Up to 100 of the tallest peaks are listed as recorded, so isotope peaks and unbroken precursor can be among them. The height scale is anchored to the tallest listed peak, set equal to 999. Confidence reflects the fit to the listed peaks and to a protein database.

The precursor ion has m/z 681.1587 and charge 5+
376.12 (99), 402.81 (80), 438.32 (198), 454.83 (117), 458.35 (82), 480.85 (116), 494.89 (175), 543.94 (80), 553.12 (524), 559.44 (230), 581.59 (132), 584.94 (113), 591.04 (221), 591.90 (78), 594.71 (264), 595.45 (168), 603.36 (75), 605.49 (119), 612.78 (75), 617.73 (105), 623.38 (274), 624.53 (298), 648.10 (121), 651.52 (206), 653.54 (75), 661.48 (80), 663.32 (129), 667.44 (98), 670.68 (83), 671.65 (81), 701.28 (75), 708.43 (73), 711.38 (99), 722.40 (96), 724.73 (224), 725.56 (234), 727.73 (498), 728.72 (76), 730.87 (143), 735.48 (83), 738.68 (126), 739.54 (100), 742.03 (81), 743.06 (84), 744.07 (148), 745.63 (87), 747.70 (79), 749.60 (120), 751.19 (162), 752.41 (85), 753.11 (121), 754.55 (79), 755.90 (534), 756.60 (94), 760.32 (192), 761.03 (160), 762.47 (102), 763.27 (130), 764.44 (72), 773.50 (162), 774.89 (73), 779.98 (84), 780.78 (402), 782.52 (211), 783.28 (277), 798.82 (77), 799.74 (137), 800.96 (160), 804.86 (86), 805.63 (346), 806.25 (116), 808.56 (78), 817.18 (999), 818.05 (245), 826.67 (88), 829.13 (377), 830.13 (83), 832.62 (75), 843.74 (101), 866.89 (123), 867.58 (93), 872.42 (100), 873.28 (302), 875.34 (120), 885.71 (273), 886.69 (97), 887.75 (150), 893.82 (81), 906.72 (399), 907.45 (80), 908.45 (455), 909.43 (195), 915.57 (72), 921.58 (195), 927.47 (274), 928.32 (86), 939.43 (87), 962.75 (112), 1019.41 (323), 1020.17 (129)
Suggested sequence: ALEHHSEAIEALFAHIPGLKVVMPSTPYDTK (99%)
Mods: none
Formula: C155H241N39O45S
Calculated monoisotopic mass: 3400.7489 Da
Mass error: +2.4 ppm
Matched intensity: 30%
Bonds covered: 10 of 30
Measured neutral mass: 3400.757 Da
Residues whose order the peaks leave open: A1-A8, E10-L12, F13-H15, P17-G18, K20-V21, V22-M23, P24-T26, P27-K31
Assigned peaks: y15^2 = 817.18, b21^3 = 755.90, b15^3 = 553.12, y8 = 908.45, b15^2 = 829.13, y22^3 = 805.63, b19^2 = 1019.41, y16^2 = 873.28, y5 = 623.38, b16^2 = 885.71, y8 isotope = 909.43, b8 = 875.34, b18^2 = 962.75, y19^3 = 701.28

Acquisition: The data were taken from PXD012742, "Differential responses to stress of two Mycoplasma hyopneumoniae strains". The study's record names Mesomycoplasma hyopneumoniae J and Mesomycoplasma hyopneumoniae 7448. Sample details: strain: 7448; treatment: control (no stress). Proteins were digested with trypsin. Peptides were fragmented with CID and the spectra were recorded on LTQ Orbitrap Elite. Fragment masses are of low resolution, good to about 0.5 m/z.